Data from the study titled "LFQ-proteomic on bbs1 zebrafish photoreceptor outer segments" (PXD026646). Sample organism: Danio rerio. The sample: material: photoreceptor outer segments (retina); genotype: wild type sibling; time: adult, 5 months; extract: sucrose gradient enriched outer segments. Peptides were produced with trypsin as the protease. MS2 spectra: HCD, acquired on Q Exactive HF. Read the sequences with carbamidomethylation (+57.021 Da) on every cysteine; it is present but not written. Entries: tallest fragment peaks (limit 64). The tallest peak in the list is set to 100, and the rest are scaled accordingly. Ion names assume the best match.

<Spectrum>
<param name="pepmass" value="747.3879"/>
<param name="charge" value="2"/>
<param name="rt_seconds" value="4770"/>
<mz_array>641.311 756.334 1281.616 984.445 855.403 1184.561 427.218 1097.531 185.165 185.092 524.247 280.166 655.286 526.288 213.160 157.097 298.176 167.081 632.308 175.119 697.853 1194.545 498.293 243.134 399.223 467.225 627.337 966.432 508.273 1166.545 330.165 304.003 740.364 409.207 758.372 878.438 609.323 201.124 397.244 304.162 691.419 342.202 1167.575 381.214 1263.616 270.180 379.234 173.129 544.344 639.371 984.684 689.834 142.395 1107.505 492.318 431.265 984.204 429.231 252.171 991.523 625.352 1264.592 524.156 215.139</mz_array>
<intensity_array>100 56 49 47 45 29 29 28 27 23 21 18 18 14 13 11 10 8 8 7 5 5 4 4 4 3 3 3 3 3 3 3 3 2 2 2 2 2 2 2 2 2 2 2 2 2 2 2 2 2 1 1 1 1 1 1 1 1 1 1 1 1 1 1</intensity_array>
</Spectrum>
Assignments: 175.12 -> y1 +R | 304.16 -> y2 +E | 467.23 -> y3 +Y | 524.25 -> y4 +G | 655.29 -> y5 +M | 756.33 -> y6 +T | 855.40 -> y7 +V | 984.45 -> y8 +E | 1097.53 -> y9 +L | 1184.56 -> y10 +S | 1281.62 -> y11 +P | 641.31 -> y11²⁺ | 697.85 -> y12²⁺ +L | 213.16 -> b2 +VL | 397.24 -> b4 +PS | 639.37 -> b6 +LE | 966.43 -> y8-H2O | 1166.55 -> y10-H2O | 1264.59 -> y11-NH3 | 632.31 -> y11-H2O²⁺ | 379.23 -> b4-H2O | 492.32 -> b5-H2O | 185.17 -> a2 | 157.10 -> int(PS-CO) | 167.08 -> int(PS-H2O) | 173.13 -> int(SL-CO) | 185.09 -> int(PS) | 201.12 -> int(SL) | 215.14 -> int(LE-CO) | 243.13 -> int(LE) | 280.17 -> int(LPS-H2O) | 298.18 -> int(LPS) | 330.17 -> int(SLE) | 342.20 -> int(LEV) | 427.22 -> int(PSLE) | 429.23 -> int(SLEV) | 526.29 -> int(PSLEV) | 627.34 -> int(PSLEVT)
Top hit: VLPSLEVTMGYER (confidence 99%)
Formula: C66H108N16O21S
Mass error: +1.1 ppm
Intensity explained: 92%
Backbone bonds with an ion: 12 of 12
From protein: ES1 protein, mitochondrial (es1, Q90257)
Residues: 183-195
Organism: Danio rerio